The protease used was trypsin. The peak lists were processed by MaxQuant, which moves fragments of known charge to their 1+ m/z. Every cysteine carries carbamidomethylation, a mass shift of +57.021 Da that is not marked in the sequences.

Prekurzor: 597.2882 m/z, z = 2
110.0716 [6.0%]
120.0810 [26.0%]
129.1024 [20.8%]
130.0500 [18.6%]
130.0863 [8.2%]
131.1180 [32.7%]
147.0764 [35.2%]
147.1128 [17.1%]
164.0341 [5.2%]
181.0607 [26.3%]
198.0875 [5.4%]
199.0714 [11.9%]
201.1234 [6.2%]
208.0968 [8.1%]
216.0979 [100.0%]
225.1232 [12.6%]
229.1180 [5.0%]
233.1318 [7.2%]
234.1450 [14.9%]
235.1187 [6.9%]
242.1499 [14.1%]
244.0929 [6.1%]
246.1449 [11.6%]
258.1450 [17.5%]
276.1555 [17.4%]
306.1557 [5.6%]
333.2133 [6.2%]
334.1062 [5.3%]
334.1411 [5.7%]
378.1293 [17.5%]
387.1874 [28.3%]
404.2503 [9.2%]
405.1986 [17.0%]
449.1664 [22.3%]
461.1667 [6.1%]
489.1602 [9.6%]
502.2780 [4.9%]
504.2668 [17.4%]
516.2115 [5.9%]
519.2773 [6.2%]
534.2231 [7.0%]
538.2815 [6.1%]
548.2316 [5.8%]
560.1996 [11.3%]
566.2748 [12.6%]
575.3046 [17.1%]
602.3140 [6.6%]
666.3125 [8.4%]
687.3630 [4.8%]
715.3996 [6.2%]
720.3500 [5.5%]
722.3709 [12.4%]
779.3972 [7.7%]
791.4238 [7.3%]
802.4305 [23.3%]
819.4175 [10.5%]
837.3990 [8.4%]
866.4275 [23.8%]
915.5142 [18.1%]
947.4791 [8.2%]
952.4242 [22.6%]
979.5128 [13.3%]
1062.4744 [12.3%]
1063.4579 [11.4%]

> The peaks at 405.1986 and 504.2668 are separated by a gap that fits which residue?
Spacing 99.0682 -> valine (V), residue mass 99.0684.

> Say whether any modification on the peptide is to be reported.
Modifications to report: none.

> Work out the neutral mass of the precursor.
From (m/z − 1.00728) × 2 we get 1192.562 Da.

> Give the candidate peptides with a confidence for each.
IQDDFAVEEK [0.99]

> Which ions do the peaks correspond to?
120.08 immonium F
129.10 y_1-18
130.09 y_1-17
147.11 y_1
225.12 b_2-17
242.15 b_2
258.15 y_2-18
276.16 y_2
334.14 internal-DFA
378.13 internal-DDF
387.19 y_3-18
405.20 y_3
449.17 internal-DDFA
504.27 y_4
575.30 y_5
722.37 y_6
837.40 y_7
952.42 y_8
1062.47 y_9-18
1063.46 y_9-17

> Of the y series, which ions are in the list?
y1, y2, y3, y4, y5, y6, y7 and y8.

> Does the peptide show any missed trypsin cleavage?
It has none.

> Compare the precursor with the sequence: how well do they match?
The calculated m/z is 597.2879, so the error is +0.6 ppm.

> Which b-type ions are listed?
b2.